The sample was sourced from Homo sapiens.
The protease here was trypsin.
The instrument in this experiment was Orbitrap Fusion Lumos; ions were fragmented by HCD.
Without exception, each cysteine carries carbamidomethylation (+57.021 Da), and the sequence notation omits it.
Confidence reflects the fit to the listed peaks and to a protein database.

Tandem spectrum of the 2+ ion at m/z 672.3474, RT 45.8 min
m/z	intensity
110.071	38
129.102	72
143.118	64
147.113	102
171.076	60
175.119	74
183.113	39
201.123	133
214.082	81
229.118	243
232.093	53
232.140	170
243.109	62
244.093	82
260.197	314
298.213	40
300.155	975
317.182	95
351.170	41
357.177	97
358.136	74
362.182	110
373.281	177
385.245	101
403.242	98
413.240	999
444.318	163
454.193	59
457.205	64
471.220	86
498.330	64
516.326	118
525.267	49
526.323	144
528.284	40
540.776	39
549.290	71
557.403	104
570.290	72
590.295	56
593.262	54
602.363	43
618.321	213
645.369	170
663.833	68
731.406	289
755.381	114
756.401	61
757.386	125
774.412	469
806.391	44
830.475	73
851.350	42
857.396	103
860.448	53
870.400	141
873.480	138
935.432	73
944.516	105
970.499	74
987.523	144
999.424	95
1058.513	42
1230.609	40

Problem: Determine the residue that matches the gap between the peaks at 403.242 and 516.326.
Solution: Subtraction gives 113.084, which matches the residue mass of leucine or isoleucine (L/I) (113.084).

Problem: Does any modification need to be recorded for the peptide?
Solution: Yes. Mods: carbamylation on K9.

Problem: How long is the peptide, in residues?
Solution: It has 11 residues.

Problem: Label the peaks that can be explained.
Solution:
175.119  y1
232.140  y2
403.242  y3
516.326  y4
645.369  y5
774.412  y6
873.480  y7
987.523  y8
1230.609  y10
229.118  b2
357.177  b3
471.220  b4
570.290  b5
756.401  y6-18
757.386  y6-17
970.499  y8-17
549.290  y9-18^2
454.193  b4-17
201.123  a2
663.833  precursor-17^2
358.136  int(DQN)
457.205  int(DQNV)

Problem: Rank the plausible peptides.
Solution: IDQNVEELK(carb)GR 90%

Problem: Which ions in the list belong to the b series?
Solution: b2, b3, b4 and b5.

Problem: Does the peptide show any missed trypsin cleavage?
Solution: Missed cleavages: none.